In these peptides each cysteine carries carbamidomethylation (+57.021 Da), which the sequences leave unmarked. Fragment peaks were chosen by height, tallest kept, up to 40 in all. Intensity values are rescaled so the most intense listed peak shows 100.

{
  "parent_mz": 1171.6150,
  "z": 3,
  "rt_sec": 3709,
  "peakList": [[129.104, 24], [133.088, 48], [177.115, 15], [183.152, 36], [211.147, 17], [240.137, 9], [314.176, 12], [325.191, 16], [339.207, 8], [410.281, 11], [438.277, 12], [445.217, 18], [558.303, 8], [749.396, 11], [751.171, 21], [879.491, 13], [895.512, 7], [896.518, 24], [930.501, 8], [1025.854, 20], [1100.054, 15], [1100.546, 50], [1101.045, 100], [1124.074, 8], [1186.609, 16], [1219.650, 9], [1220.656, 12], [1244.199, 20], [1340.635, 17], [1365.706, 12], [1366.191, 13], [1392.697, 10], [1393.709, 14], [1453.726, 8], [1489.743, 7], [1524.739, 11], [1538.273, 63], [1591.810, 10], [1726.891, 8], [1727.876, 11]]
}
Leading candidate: AGVPIPTFSSAIAYYDSYRSENLPANLIQAQR
Chance of being right: 0.60
Fragment ions:
m/z 930.501: y(16)++
m/z 1186.609: y(20)++
m/z 1365.706: y(24)++
m/z 1489.743: y(26)++
m/z 1538.273: y(27)++
m/z 325.191: b(4)+
m/z 438.277: b(5)+
m/z 896.518: y(8)-NH3+
m/z 410.281: a(5)+

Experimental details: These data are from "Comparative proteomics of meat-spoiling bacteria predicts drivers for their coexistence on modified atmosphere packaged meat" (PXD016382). Sample details: material: bacterial cells; medium: meat simulation medium; time: exponential growth phase. The enzyme used for digestion was trypsin. Instrument: Q Exactive HF-X (fragmentation by HCD).